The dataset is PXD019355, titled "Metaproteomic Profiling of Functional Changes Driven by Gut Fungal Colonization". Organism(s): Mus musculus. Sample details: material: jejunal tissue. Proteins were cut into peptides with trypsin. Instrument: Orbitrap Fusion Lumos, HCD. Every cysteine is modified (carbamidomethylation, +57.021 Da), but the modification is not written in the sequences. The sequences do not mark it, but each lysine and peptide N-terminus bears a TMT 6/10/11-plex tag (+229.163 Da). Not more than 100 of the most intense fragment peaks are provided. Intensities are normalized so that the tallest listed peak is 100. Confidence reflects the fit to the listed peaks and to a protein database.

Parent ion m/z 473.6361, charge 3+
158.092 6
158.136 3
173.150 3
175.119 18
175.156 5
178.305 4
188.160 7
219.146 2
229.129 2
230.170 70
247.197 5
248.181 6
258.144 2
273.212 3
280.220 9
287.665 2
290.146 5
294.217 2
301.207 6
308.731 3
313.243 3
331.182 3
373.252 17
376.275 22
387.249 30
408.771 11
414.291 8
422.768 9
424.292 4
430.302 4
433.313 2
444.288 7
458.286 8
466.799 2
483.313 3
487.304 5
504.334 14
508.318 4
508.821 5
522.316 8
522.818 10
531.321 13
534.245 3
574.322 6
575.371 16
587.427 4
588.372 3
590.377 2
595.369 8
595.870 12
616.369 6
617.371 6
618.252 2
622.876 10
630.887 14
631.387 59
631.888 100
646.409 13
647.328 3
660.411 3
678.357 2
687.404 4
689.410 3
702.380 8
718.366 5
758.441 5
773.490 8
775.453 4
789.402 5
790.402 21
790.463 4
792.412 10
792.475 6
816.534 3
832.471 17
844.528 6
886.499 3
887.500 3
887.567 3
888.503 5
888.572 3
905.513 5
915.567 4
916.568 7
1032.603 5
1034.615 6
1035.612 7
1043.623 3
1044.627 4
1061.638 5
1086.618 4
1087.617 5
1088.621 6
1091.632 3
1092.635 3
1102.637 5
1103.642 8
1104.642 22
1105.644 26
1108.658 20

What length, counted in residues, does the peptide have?
Residues: 7.

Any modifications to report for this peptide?
No.

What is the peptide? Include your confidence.
KGEAAQK - firm, 99%

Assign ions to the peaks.
376.275 (y_1); 504.334 (y_2); 575.371 (y_3); 646.409 (y_4); 775.453 (y_5); 832.471 (y_6); 587.427 (b_1); 294.217 (b_1^2+); 773.490 (b_3); 387.249 (b_3^2+); 844.528 (b_4); 422.768 (b_4^2+); 915.567 (b_5); 458.286 (b_5^2+); 1043.623 (b_6); 522.316 (b_6^2+); 487.304 (y_2-NH3); 816.534 (a_4); 887.567 (a_5); 230.170 (cleaved tag); 522.818 (b_6^2+ isotope)

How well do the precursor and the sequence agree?
Theoretical m/z = 473.6360, thus error = +0.2 ppm.

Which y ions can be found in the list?
y1, y2, y3, y4, y5 and y6.

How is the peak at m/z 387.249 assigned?
m/z 387.249 is assigned as b_3^2+, that is, the first 3 residues (KGE), charge 2+.